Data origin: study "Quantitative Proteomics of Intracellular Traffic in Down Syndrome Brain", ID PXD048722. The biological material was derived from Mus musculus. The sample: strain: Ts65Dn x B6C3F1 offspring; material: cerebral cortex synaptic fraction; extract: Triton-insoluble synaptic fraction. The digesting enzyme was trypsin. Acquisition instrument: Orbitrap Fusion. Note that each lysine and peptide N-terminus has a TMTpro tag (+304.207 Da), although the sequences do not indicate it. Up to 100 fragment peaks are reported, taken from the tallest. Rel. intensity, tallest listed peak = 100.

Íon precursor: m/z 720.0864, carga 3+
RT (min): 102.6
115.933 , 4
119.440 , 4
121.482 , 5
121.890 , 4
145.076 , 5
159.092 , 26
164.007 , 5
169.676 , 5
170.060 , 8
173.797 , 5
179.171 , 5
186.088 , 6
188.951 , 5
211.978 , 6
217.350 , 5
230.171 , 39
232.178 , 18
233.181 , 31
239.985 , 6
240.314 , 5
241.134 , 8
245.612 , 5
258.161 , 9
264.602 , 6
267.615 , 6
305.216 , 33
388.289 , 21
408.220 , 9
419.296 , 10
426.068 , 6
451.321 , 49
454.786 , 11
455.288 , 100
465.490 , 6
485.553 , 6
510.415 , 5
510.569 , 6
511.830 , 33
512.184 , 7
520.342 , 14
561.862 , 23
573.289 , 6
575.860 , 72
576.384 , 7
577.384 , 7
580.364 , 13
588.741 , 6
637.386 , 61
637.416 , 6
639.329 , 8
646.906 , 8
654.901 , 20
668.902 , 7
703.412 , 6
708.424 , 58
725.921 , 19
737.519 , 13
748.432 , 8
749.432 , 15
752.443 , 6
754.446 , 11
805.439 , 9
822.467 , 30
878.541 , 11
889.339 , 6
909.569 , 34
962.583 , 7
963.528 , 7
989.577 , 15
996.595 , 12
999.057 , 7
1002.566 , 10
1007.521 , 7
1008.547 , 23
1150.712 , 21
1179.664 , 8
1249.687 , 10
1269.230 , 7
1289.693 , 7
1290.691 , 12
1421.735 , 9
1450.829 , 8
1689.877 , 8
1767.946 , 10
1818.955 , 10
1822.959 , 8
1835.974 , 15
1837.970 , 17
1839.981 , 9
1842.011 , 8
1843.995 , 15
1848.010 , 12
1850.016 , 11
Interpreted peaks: 159.092 (imm. W), 186.088 (int(NA)), 305.216 (cleaved tag), 451.321 (y1), 455.288 (b3++), 511.830 (b4++), 575.860 (b5++), 580.364 (y2), 637.386 (y3), 668.902 (b6++), 708.424 (y4), 725.921 (b7++), 737.519 (b1), 805.439 (y5-NH3), 822.467 (y5), 909.569 (b3), 1008.547 (y6), 1150.712 (b5), 1249.687 (y8), 1421.735 (y10), 1450.829 (b7)
Likeliest peptide: KGDLQWNAGEK - 99%
Calculated monoisotopic mass: 2157.2364 Da
Intensity explained: 48%
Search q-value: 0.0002
Source protein: Clathrin coat assembly protein AP180 (Snap91, Q61548)
Protein positions: 775-785
Organism: Mus musculus
Order not shown by the fragments: G2-D3